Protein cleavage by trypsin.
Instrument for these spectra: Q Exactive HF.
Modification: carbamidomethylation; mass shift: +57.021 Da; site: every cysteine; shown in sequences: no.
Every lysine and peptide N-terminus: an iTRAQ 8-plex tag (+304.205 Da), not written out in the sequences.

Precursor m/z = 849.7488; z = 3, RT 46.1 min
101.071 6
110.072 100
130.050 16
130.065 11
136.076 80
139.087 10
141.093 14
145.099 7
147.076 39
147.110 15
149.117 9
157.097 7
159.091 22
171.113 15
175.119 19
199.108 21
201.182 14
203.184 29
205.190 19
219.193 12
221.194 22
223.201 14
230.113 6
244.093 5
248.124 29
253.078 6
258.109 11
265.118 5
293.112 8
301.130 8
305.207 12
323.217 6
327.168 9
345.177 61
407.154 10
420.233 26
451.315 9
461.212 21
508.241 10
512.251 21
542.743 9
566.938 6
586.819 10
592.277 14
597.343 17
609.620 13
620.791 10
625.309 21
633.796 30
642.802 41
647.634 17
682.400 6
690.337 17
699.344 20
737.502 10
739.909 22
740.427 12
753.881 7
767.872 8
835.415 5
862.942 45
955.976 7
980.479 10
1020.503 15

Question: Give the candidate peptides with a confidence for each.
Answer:
1. KHGFDGLDMDWEYPTQ - 99%

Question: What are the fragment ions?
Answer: Imm-Q 101.07 | Imm-H 110.07 | y1-NH3 130.05 | Imm-Y 136.08 | y1 147.08 | Imm-W 159.09 | int GL 171.11 | int PT 199.11 | y2-H2O 230.11 | y2 248.12 | int EY-CO 265.12 | int EY 293.11 | y3-H2O 327.17 | y3 345.18 | y4 508.24 | b5 2+ 597.34 | b7 2+ 682.40 | b1 737.50 | b8 2+ 739.91 | b10 2+ 862.94 | b11 2+ 955.98 | b12 2+ 1020.50

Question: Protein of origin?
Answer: Chitinase (C7M84_014271, A0A423STZ3), residues 165 to 180; number of other genes with the same peptide: 7.